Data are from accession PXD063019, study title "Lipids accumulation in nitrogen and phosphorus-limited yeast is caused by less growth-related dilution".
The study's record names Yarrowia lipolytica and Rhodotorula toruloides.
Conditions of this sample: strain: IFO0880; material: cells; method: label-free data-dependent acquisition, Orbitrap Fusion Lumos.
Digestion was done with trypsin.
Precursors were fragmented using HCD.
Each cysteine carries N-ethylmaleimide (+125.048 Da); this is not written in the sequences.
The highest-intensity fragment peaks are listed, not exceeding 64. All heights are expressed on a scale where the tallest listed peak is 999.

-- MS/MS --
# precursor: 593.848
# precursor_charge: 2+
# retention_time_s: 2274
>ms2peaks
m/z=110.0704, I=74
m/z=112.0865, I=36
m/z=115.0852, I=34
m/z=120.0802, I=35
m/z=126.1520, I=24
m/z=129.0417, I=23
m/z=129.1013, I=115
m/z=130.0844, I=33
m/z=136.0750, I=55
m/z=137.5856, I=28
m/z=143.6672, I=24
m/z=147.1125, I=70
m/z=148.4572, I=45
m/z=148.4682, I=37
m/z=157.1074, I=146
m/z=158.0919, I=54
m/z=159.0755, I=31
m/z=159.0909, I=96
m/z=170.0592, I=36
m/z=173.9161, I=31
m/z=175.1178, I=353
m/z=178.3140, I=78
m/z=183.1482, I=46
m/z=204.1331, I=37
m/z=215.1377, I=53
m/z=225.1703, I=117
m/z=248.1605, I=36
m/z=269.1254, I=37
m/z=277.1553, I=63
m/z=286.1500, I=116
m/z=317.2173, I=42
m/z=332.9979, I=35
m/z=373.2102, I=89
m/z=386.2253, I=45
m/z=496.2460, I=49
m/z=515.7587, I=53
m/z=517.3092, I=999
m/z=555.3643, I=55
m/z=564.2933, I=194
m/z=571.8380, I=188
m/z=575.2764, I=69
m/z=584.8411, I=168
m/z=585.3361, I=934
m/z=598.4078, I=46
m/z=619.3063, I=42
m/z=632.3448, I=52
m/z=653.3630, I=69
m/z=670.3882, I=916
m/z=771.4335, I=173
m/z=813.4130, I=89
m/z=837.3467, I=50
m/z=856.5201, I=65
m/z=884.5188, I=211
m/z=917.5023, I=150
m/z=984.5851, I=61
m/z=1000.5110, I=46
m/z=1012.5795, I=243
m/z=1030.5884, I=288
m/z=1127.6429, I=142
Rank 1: RIATLDTLQR 99%
PTMs: none; Theoretical neutral mass: 1185.6830 Da; Matched intensity: 70%; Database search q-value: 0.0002
What each peak is:
517.3092: y4
585.3361: parent-NH3++
670.3882: b6
175.1178: y1
1030.5884: y9
1012.5795: b9
884.5188: b8
771.4335: b7
584.8411: parent-H2O++
917.5023: y8
157.1074: y1-H2O
286.1500: y2-NH3
373.2102: y6++
653.3630: b6-NH3
856.5201: a8
984.5851: a9
555.3643: b5
158.0919: y1-NH3
215.1377: internal TL
632.3448: y5
386.2253: b7++
112.0865: immonium R-NH3